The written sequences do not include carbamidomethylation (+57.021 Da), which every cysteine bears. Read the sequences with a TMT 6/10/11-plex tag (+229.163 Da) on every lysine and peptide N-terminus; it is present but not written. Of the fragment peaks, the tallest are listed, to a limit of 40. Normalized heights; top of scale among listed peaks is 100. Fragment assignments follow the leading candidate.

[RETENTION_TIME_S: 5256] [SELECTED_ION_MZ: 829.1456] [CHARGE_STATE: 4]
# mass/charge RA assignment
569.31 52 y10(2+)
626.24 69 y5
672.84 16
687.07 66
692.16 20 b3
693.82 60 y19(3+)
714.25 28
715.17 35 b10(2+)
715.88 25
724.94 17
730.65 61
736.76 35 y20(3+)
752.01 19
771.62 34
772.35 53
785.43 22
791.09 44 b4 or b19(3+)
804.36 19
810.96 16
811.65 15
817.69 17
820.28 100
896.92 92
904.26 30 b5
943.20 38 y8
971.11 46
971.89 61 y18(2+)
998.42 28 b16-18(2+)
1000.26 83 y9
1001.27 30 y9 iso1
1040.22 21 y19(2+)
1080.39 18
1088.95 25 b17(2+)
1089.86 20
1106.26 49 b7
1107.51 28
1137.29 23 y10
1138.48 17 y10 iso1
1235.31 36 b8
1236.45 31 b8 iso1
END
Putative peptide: FWEVISDEHGIDPTGTYHGDSDLQLD(-h2o)R
Match confidence: outside chance, 25%
Neutral mass: 3312.553 Da

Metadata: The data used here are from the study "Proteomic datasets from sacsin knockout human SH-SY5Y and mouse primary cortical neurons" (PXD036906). The sample material stems from Mus musculus. The proteins were cleaved with trypsin. The experiment used CID for fragmentation. The fragment scans are low resolution (about ±0.5 m/z).